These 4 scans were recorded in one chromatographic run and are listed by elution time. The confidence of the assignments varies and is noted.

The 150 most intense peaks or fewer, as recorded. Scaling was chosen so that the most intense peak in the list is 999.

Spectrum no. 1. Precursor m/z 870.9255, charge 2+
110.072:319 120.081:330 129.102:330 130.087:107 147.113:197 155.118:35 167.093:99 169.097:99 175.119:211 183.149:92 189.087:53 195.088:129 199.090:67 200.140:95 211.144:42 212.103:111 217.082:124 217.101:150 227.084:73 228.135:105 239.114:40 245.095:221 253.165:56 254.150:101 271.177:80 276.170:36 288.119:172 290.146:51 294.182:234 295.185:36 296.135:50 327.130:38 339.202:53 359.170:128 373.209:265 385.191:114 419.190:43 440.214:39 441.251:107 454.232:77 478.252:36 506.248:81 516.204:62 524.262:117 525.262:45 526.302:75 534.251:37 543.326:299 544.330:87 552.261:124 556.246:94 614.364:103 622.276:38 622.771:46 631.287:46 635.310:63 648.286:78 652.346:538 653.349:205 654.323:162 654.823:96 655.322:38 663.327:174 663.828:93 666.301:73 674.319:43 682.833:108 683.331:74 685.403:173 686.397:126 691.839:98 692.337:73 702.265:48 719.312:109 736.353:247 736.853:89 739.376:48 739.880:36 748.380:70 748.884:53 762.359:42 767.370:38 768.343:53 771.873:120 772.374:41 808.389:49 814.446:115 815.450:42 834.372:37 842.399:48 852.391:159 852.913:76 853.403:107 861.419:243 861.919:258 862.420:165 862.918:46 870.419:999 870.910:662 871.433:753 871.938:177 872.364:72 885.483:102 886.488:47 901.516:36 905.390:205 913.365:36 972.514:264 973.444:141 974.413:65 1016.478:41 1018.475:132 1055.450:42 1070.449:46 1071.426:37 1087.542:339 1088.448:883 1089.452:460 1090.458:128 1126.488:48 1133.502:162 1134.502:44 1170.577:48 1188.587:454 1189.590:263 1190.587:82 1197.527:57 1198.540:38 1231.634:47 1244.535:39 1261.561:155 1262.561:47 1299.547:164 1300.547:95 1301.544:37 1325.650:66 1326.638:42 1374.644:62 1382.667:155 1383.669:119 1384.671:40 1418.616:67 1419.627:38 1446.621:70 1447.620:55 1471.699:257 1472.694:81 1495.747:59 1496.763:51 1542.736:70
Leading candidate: (+43.01)-AMIGHTDSAEAAPGTIR (fairly confident, 90%)
Cleavages seen: 13 of 16; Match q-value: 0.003; Neutral mass: 1739.836 Da
Fragment matches: 110.072 = immonium H, 175.119 = y1, 271.177 = y2-NH3, 288.119 = SAE internal, 296.135 = GHT internal, 478.252 = y10-NH3++, 526.302 = y5-NH3, 543.326 = y5, 544.330 = y5 isotope, 614.364 = y6, 648.286 = b13++, 654.323 = y13-H2O++, 654.823 = y13-H2O++ isotope, 655.322 = y13-H2O++ 2nd isotope, 663.327 = y13++, 663.828 = y13++ isotope, 682.833 = y14-H2O++, 683.331 = y14-H2O++ isotope, 685.403 = y7, 691.839 = y14++, 692.337 = y14++ isotope, 739.376 = y15-H2O++, 739.880 = y15-H2O++ isotope, 748.380 = y15++, 748.884 = y15++ isotope, 814.446 = y8, 815.450 = y8 isotope, 885.483 = y9, 886.488 = y9 isotope, 972.514 = y10, 1087.542 = y11, 1170.577 = y12-H2O, 1188.587 = y12, 1189.590 = y12 isotope, 1190.587 = y12 2nd isotope, 1325.650 = y13, 1382.667 = y14, 1383.669 = y14 isotope, 1384.671 = y14 2nd isotope, 1495.747 = y15, 1496.763 = y15 isotope

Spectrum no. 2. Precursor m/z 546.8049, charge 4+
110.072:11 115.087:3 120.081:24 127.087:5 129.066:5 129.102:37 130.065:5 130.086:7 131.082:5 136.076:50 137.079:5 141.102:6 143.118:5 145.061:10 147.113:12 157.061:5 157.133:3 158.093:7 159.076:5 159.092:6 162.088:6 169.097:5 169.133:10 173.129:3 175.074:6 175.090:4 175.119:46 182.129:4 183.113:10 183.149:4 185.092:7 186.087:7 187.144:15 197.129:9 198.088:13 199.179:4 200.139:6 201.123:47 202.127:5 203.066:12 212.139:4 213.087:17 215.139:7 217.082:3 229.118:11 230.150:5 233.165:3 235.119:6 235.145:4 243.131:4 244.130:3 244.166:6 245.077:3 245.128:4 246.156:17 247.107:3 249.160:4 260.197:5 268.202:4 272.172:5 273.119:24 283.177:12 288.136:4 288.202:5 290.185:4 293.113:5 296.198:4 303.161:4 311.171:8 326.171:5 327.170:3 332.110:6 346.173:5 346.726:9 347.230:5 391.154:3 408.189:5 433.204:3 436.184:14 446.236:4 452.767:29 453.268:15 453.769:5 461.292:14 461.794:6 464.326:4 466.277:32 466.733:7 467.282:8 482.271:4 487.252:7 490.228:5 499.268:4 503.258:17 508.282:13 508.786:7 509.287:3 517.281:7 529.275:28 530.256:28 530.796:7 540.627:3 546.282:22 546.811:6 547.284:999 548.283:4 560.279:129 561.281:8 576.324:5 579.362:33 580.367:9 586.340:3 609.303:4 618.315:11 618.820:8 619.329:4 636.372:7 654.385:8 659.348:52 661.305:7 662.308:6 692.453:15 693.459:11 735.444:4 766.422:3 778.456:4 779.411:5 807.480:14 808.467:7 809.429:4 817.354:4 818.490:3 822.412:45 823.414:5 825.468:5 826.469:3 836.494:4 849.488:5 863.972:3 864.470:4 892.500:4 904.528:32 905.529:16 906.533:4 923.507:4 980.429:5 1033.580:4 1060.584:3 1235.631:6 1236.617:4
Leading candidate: DLTKPVVT(-18.01)ISDEPDILYKR (leaning, 70%); else DLT(-18.01)KPVVTISDEPDILYKR (doubtful, 10%); else another sequence or form (doubtful, 20%)
The fragments leave the site open.
Neutral mass: 2183.190 Da
Fragment matches, taking the likeliest candidate: 136.076 = immonium Y, 137.079 = immonium Y isotope, 158.093 = y1-NH3, 175.119 = y1, 201.123 = a2, 202.127 = a2 isotope, 229.118 = b2, 290.185 = y4++, 296.198 = PVV internal, 326.171 = PDI internal, 332.110 = SDE internal, 346.726 = y5++, 347.230 = y5++ isotope, 452.767 = y7++, 453.268 = y7++ isotope, 453.769 = y7++ 2nd isotope, 466.277 = y3, 467.282 = y3 isotope, 508.282 = y8-H2O++, 508.786 = y8-H2O++ isotope, 509.287 = y8-H2O++ 2nd isotope, 517.281 = y8++, 576.324 = b11++, 579.362 = y4, 580.367 = y4 isotope, 609.303 = y10-H2O++, 618.315 = y10++, 618.820 = y10++ isotope, 636.372 = b6-H2O, 654.385 = b6, 692.453 = y5, 693.459 = y5 isotope, 735.444 = b7-H2O, 807.480 = y6, 818.490 = b8-H2O, 836.494 = b8, 863.972 = y15++, 864.470 = y15++ isotope, 904.528 = y7, 905.529 = y7 isotope, 906.533 = y7 2nd isotope, 1033.580 = y8, 1235.631 = y10

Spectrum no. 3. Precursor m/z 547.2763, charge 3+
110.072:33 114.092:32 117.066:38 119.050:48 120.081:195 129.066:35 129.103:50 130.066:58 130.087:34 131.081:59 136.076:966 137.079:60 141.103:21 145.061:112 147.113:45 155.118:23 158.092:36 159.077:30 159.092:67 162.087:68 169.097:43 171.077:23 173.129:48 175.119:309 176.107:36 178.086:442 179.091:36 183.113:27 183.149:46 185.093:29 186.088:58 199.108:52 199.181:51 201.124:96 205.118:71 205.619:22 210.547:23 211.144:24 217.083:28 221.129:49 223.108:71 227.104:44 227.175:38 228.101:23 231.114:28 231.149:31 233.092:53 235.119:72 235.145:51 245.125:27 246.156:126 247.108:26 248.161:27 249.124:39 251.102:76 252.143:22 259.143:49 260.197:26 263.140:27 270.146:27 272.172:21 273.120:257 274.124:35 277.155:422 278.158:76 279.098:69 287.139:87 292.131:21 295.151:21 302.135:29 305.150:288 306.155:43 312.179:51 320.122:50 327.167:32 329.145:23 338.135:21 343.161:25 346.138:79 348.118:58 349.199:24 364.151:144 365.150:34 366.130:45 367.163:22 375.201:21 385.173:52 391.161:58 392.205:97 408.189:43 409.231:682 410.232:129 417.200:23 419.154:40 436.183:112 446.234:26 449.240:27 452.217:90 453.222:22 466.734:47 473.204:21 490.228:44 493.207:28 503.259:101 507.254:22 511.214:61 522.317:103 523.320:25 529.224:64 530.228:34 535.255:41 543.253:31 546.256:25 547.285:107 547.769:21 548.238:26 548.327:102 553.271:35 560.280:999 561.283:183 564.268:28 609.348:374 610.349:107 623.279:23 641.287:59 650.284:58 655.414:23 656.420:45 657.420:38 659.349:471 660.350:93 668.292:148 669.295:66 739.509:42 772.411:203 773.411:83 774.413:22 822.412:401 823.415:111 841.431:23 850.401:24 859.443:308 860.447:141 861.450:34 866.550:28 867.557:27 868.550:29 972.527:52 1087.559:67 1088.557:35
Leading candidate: (+42.01)-YVFTDISYSIPHR (fairly confident, 85%); else another sequence or form (doubtful, 15%)
Cleavages seen: 11 of 12; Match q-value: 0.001; Neutral mass: 1638.807 Da
Fragment matches: 110.072 = immonium H, 120.081 = immonium F, 136.076 = immonium Y, 137.079 = immonium Y isotope, 158.092 = y1-NH3, 173.129 = IS-CO internal, 175.119 = y1, 178.086 = a1, 179.091 = a1 isotope, 183.113 = IS-H2O internal, 183.149 = IP-CO internal, 201.124 = IS internal, 205.118 = y3++, 205.619 = y3++ isotope, 211.144 = IP internal, 217.083 = TD internal, 221.129 = FT-CO internal, 223.108 = SY-CO internal, 231.114 = FT-H2O internal, 233.092 = SY-H2O internal, 235.119 = PH internal, 249.124 = FT internal, 251.102 = SY internal, 277.155 = a2, 278.158 = a2 isotope, 287.139 = b2-H2O, 295.151 = y2-NH3, 305.150 = b2, 306.155 = b2 isotope, 312.179 = y2, 320.122 = SYS-H2O internal, 338.135 = SYS internal, 346.138 = FTD-H2O internal, 364.151 = FTD internal, 392.205 = y3-NH3, 409.231 = y3, 410.232 = y3 isotope, 417.200 = TDIS internal, 452.217 = b3, 453.222 = b3 isotope, 522.317 = y4, 523.320 = y4 isotope, 535.255 = b4-H2O, 553.271 = b4, 609.348 = y5, 610.349 = y5 isotope, 650.284 = b5-H2O, 668.292 = b5, 669.295 = b5 isotope, 772.411 = y6, 773.411 = y6 isotope, 774.413 = y6 2nd isotope, 841.431 = y7-H2O, 850.401 = b7-H2O, 859.443 = y7, 860.447 = y7 isotope, 861.450 = y7 2nd isotope, 972.527 = y8, 1087.559 = y9, 1088.557 = y9 isotope

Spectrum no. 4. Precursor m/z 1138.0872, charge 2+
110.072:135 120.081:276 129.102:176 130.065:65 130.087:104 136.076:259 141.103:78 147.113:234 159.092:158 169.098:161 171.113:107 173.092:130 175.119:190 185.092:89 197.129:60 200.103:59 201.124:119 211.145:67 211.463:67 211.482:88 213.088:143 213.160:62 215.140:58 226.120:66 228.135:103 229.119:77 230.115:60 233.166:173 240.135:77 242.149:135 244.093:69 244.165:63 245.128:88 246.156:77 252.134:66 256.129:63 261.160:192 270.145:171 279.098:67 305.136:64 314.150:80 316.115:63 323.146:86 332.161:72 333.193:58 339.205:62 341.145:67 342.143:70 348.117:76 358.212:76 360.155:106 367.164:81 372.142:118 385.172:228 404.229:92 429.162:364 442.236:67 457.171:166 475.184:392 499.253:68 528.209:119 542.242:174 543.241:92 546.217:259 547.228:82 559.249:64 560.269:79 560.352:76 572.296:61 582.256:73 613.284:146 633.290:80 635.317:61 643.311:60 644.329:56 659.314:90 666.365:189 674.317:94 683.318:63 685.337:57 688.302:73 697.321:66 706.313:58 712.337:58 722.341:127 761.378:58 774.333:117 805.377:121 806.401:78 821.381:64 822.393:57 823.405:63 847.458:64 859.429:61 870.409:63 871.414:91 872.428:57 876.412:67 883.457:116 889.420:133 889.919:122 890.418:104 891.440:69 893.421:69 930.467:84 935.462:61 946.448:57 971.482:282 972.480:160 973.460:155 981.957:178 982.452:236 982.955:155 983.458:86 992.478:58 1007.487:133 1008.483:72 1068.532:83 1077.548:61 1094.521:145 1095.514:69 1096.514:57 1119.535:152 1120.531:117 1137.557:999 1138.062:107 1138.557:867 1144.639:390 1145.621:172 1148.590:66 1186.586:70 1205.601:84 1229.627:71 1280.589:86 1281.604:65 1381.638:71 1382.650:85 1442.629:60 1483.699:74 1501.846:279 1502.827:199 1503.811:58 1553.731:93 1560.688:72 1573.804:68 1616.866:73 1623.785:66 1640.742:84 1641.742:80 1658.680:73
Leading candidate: (+26.02)-EGFDALDPFIPILVSNYNPK (fairly confident, 90%)
Cleavages seen: 12 of 19; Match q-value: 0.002; Neutral mass: 2274.160 Da
Fragment matches: 120.081 = immonium F, 129.102 = y1-H2O, 130.087 = y1-NH3, 136.076 = immonium Y, 147.113 = y1, 185.092 = a2, 213.088 = b2, 244.165 = y2, 332.161 = a3, 342.143 = b3-H2O, 358.212 = y3, 360.155 = b3, 457.171 = b4-H2O, 475.184 = b4, 528.209 = b5-H2O, 546.217 = b5, 635.317 = y5, 659.314 = b6, 722.341 = y6, 774.333 = b7, 1144.639 = y10, 1501.846 = y13, 1616.866 = y14

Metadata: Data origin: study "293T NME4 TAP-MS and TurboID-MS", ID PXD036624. The sample comes from Homo sapiens. Recorded for this sample: strain: HEK293T; material: cells; treatment: bait: NME4. Proteins were subjected to digestion with trypsin. Setup: Q Exactive HF, HCD.